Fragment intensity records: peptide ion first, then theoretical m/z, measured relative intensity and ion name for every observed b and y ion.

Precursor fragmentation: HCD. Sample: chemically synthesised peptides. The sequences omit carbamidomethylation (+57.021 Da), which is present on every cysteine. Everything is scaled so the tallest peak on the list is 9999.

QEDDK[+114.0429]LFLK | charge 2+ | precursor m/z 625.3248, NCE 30
MZ = 147.113, intensity = 9999, ion = y1
MZ = 258.108, intensity = 1200, ion = b2
MZ = 260.197, intensity = 7900, ion = y2
MZ = 381.747, intensity = 500, ion = y5²⁺
MZ = 407.265, intensity = 6601, ion = y3
MZ = 496.774, intensity = 1700, ion = y7²⁺
MZ = 520.349, intensity = 5200, ion = y4
MZ = 762.487, intensity = 3701, ion = y5
MZ = 877.514, intensity = 1999, ion = y6
MZ = 992.541, intensity = 6801, ion = y7
MZ = 1103.537, intensity = 600, ion = b8
MZ = 1121.584, intensity = 1500, ion = y8

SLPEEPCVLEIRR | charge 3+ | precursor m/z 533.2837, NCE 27
MZ = 201.123, intensity = 967, ion = b2
MZ = 521.795, intensity = 1773, ion = y8²⁺
MZ = 586.316, intensity = 1773, ion = y9²⁺
MZ = 650.838, intensity = 1612, ion = y10²⁺
MZ = 699.364, intensity = 9999, ion = y11²⁺

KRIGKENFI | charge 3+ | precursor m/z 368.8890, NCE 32
MZ = 132.102, intensity = 9999, ion = y1
MZ = 279.170, intensity = 1208, ion = y2
MZ = 285.203, intensity = 1648, ion = b2
MZ = 292.206, intensity = 879, ion = b5²⁺
MZ = 356.727, intensity = 2307, ion = b6²⁺
MZ = 413.748, intensity = 3625, ion = b7²⁺
MZ = 455.309, intensity = 5493, ion = b4
MZ = 487.283, intensity = 1758, ion = b8²⁺
MZ = 583.404, intensity = 2307, ion = b5
MZ = 712.446, intensity = 2307, ion = b6
MZ = 826.489, intensity = 1758, ion = b7

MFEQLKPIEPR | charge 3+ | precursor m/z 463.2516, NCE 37
MZ = 175.119, intensity = 2800, ion = y1
MZ = 272.172, intensity = 5698, ion = y2
MZ = 279.116, intensity = 500, ion = b2
MZ = 306.179, intensity = 700, ion = y5²⁺
MZ = 401.214, intensity = 700, ion = y3
MZ = 408.159, intensity = 300, ion = b3
MZ = 490.798, intensity = 200, ion = y8²⁺
MZ = 514.298, intensity = 1800, ion = y4
MZ = 555.319, intensity = 200, ion = y9²⁺
MZ = 611.351, intensity = 9999, ion = y5
MZ = 628.854, intensity = 300, ion = y10²⁺
MZ = 739.446, intensity = 2199, ion = y6
MZ = 852.530, intensity = 1500, ion = y7
MZ = 980.589, intensity = 600, ion = y8
MZ = 1109.631, intensity = 200, ion = y9